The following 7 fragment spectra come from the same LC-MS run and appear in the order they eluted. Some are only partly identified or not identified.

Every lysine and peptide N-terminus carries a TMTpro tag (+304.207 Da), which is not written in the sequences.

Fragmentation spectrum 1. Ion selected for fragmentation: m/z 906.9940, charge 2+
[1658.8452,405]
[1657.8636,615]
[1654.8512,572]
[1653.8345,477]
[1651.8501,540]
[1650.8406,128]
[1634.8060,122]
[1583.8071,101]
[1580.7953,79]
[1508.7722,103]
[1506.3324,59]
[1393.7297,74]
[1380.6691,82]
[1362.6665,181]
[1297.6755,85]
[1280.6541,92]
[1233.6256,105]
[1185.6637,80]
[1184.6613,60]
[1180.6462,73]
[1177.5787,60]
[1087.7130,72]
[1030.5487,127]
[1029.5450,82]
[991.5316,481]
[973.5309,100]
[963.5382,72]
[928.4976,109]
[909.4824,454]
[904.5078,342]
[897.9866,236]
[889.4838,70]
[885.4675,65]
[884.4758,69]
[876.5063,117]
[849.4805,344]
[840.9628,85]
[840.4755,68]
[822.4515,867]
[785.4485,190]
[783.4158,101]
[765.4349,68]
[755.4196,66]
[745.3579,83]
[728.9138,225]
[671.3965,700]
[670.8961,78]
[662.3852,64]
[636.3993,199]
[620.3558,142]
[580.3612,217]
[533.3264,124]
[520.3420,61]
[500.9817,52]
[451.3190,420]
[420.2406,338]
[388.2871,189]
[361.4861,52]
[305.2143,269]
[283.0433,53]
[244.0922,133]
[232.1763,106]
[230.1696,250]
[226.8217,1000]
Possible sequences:
1) DLSYTYEGQK at M+1: very likely, 90%
Modified residues: only the fixed ones
From protein: ABC-type antimicrobial peptide transporter, ATPase component (Bd1111, Q6MNW9)
Fragment assignments:
305.2143: cleaved tag
420.2406: b1
451.3190: y1
533.3264: b2
620.3558: b3
636.3993: y3
755.4196: a4
765.4349: y4
783.4158: b4
884.4758: b5
897.9866: p-NH3^2
928.4976: y5
1029.5450: y6
1030.5487: y6+i

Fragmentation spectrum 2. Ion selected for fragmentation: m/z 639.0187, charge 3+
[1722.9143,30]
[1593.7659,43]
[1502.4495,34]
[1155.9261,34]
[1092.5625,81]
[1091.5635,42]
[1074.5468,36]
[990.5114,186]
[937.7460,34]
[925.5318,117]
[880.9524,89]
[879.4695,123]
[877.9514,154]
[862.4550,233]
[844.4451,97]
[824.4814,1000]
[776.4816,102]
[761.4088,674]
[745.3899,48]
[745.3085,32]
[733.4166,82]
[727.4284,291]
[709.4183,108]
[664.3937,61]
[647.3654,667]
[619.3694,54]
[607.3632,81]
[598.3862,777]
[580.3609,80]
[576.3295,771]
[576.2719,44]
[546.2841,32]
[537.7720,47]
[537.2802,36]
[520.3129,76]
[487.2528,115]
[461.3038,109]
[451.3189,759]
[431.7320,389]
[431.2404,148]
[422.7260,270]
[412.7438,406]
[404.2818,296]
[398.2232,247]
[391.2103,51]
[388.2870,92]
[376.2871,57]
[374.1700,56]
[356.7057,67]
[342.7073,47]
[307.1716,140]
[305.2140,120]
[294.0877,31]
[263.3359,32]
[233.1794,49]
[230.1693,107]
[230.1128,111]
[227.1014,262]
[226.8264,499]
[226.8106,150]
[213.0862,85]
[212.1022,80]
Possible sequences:
1) VGDANTQTPEFK: near certain, 99%
Modified residues: only the fixed ones
Precursor error: -0.1 ppm
Specificity: one end was not made by the enzyme
Fragment assignments:
212.1022: internal TQ-H2O
227.1014: internal PE
230.1128: internal TQ
305.2140: cleaved tag
374.1700: internal PEF
376.2871: a1
404.2818: b1
412.7438: y4^2
451.3189: y1
461.3038: b2
576.3295: b3
598.3862: y2
619.3694: a4
647.3654: b4
709.4183: y3-H2O
727.4284: y3
733.4166: a5
761.4088: b5
824.4814: y4
844.4451: b6-H2O
862.4550: b6
925.5318: y5
990.5114: b7
1091.5635: b8

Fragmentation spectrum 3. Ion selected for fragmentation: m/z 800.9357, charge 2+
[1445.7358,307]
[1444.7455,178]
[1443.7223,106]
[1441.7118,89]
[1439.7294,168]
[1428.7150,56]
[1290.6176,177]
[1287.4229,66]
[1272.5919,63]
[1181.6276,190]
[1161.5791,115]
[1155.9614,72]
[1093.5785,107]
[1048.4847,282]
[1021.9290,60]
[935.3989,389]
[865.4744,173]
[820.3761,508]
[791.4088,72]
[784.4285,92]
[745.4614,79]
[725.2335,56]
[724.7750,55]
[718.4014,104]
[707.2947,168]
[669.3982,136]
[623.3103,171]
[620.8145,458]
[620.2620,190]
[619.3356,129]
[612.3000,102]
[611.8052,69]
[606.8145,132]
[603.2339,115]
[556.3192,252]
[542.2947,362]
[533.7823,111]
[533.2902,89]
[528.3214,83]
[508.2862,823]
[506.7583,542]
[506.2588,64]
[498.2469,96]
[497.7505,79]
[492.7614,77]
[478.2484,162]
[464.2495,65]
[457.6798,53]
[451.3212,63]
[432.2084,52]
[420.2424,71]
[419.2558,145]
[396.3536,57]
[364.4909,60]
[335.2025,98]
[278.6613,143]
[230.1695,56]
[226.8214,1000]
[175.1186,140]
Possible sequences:
1) DAQVFLN[Deamidated]GYIR: near certain, 99%
Modified residues: deamidation on N7
Precursor error: -0.8 ppm
From protein: Uncharacterized protein (Bd1743, Q6MM95)
Fragment assignments:
175.1186: y1
420.2424: b1
508.2862: y4
619.3356: b3
623.3103: y5
718.4014: b4
865.4744: b5
1093.5785: b7
1181.6276: y10

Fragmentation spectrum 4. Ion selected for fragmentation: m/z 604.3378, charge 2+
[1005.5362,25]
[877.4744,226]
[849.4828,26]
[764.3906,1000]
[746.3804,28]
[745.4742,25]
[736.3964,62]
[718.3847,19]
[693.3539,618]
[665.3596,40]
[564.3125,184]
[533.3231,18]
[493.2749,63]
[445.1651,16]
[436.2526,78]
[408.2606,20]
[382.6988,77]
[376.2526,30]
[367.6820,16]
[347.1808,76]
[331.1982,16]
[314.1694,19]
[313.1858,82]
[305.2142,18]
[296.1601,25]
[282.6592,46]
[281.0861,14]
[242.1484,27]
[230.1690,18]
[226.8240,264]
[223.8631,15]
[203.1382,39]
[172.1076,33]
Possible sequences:
1) MGAEAIQAL: near certain, 99%
Modified residues: only the fixed ones
Precursor error: +0.6 ppm
Specificity: one end was not made by the enzyme
Fragment assignments:
203.1382: y2
242.1484: internal IQ
305.2142: cleaved tag
313.1858: y3-H2O
314.1694: y3-NH3
331.1982: y3
408.2606: a1
436.2526: b1
493.2749: b2
564.3125: b3
665.3596: a4
693.3539: b4
736.3964: a5
746.3804: b5-H2O
764.3906: b5
849.4828: a6
877.4744: b6
1005.5362: b7

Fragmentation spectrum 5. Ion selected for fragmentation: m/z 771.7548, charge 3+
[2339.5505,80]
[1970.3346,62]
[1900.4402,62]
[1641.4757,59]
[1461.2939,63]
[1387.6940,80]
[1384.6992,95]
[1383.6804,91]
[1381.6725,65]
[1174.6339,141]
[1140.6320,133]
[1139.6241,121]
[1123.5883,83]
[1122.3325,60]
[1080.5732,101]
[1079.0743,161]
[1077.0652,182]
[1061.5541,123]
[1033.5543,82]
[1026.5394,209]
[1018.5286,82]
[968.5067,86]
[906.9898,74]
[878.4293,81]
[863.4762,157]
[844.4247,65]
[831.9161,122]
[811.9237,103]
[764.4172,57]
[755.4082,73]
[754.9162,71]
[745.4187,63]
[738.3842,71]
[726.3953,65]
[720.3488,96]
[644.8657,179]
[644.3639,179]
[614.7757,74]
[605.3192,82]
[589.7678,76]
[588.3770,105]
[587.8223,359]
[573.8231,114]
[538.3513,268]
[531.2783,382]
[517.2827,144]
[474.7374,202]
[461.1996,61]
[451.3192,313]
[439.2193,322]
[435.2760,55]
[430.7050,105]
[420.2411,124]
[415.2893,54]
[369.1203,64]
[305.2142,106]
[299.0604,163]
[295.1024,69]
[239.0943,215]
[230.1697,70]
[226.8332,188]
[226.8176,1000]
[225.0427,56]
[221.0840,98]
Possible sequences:
1) DRGEDALIIYD[Dehydrated]DLSK: toss-up, 45%
2) DRGEDALIIYDD[Dehydrated]LSK: toss-up, 45%
Fragment assignments (first sequence):
305.2142: cleaved tag
420.2411: b1
430.7050: b5-NH3^2
439.2193: b5^2
451.3192: y1
474.7374: b6^2
531.2783: b7^2
538.3513: y2
587.8223: b8^2
644.3639: b9^2
644.8657: b9^2+i
831.9161: b12^2
863.4762: y5
1026.5394: y6
1033.5543: a7
1061.5541: b7
1139.6241: y7
1140.6320: y7+i
1174.6339: b8

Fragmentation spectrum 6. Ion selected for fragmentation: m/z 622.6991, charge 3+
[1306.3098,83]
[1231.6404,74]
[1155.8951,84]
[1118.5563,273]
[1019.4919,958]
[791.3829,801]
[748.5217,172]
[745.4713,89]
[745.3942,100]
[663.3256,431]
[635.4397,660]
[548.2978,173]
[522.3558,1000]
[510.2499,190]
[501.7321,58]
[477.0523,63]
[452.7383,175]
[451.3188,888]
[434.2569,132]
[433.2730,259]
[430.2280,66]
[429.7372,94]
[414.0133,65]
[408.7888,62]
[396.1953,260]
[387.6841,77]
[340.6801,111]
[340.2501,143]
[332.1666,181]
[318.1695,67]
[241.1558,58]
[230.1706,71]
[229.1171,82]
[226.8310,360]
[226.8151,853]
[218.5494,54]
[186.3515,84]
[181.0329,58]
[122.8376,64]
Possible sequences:
1) QN[Deamidated]DQIDVLLAK: toss-up, 60%
2) Q[Deamidated]NDQIDVLLAK: toss-up, 40%
Fragment assignments (first sequence):
229.1171: internal ID
433.2730: b1
451.3188: y1
522.3558: y2
548.2978: b2
635.4397: y3
663.3256: b3
748.5217: y4
791.3829: b4
1019.4919: b6
1118.5563: b7
1231.6404: b8

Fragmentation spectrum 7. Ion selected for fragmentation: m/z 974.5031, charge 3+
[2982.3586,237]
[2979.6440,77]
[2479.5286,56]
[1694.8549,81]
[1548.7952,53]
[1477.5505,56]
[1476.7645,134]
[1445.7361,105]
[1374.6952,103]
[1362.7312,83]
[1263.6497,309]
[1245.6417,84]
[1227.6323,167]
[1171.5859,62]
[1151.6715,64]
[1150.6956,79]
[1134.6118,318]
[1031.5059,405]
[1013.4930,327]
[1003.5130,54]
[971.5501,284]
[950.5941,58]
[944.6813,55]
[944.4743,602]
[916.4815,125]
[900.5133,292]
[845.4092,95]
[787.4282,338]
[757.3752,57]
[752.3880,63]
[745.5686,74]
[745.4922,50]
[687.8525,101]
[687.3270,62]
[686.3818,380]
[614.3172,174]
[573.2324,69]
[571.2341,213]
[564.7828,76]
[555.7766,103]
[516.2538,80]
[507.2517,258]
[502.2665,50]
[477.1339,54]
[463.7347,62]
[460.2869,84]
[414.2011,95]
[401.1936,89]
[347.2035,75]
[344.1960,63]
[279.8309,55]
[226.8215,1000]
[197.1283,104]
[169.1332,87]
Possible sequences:
1) NH[Oxidation]DTGVSPVFAGGVEYAITPEIATR: likely, 70%
Fragment assignments:
169.1332: internal PV-CO
197.1283: internal PV
344.1960: internal PVF
347.2035: y3
414.2011: b5-H2O^2
460.2869: y4
463.7347: b6-H2O^2
507.2517: b7-H2O^2
516.2538: b7^2
555.7766: b8-H2O^2
564.7828: b8^2
614.3172: b9^2
686.3818: y6
687.8525: b10^2
787.4282: y7
845.4092: b5
900.5133: y8
916.4815: a6
944.4743: b6
971.5501: y9
1003.5130: a7
1013.4930: b7-H2O
1031.5059: b7
1134.6118: y10
1227.6323: b9
1245.6417: y11-H2O
1263.6497: y11
1362.7312: y12
1374.6952: b10
1445.7361: b11
1476.7645: y14

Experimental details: Proteins were proteolysed with trypsin. For these measurements the instrument was Orbitrap Fusion Lumos.